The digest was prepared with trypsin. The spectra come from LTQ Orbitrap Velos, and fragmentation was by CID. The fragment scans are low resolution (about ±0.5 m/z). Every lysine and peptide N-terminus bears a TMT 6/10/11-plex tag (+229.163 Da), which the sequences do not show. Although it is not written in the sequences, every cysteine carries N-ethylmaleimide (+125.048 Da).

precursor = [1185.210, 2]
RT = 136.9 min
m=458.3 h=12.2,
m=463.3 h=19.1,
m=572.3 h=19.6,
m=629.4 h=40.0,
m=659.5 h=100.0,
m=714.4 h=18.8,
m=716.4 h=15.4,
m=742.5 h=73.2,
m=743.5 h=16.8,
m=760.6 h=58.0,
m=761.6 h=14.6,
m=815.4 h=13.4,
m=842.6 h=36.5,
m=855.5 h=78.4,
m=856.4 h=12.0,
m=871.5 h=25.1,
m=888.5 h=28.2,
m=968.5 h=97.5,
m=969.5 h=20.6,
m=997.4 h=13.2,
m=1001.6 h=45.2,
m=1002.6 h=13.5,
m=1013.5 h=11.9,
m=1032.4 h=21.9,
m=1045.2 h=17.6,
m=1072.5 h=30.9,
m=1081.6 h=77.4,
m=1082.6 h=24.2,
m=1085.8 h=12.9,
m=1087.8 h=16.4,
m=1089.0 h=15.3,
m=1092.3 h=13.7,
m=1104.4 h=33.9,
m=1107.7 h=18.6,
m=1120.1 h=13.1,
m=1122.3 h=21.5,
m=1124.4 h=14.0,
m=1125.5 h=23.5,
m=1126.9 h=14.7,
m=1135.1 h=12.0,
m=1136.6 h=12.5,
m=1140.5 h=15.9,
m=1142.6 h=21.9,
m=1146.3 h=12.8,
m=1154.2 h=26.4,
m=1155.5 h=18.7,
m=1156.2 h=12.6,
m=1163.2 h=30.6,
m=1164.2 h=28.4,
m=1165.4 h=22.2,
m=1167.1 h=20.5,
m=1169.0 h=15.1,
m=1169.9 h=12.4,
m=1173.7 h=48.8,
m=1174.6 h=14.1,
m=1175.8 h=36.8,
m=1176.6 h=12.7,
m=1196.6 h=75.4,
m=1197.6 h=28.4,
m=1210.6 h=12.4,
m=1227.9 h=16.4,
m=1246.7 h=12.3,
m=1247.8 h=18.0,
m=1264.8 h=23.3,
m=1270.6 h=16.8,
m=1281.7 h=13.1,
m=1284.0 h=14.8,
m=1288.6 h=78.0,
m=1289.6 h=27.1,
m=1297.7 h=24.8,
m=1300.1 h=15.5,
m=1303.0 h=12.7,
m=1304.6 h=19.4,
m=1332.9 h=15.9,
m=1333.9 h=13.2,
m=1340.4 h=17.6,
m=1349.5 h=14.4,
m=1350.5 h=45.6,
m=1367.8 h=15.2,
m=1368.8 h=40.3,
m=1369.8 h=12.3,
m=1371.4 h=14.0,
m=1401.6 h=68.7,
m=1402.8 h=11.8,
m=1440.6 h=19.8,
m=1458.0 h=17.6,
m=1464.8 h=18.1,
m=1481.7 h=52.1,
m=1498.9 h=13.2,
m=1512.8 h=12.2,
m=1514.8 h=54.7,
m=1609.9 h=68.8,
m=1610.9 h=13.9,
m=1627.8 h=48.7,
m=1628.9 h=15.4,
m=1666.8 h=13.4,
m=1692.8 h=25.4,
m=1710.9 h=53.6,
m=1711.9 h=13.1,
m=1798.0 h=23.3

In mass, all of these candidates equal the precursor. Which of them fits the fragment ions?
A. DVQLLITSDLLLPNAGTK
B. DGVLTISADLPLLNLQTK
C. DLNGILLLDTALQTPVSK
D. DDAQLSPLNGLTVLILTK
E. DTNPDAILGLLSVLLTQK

Option C: DLNGILLLDTALQTPVSK.

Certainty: confident
Explained peaks:
* 458.3 = b2
* 463.3 = y2
* 572.3 = b3
* 629.4 = b4
* 659.5 = y4
* 714.4 = a5
* 742.5 = b5
* 743.5 = b5 M+1
* 760.6 = y5
* 761.6 = y5 M+1
* 855.5 = b6
* 856.4 = b6 M+1
* 871.5 = y6-NH3 or y14 2+
* 888.5 = y6
* 968.5 = b7
* 969.5 = b7 M+1
* 1001.6 = y7
* 1002.6 = y7 M+1
* 1072.5 = y8
* 1081.6 = b8
* 1082.6 = b8 M+1
* 1173.7 = y9
* 1174.6 = y9 M+1
* 1175.8 = precursor-H2O 2+
* 1196.6 = b9
* 1197.6 = b9 M+1
* 1288.6 = y10
* 1289.6 = y10 M+1
* 1297.7 = b10
* 1368.8 = b11
* 1369.8 = b11 M+1
* 1401.6 = y11
* 1402.8 = y11 M+1
* 1464.8 = b12-NH3
* 1481.7 = b12
* 1514.8 = y12
* 1609.9 = b13
* 1610.9 = b13 M+1
* 1627.8 = y13
* 1628.9 = y13 M+1
* 1692.8 = b14-H2O
* 1710.9 = b14
* 1711.9 = b14 M+1
* 1798.0 = y15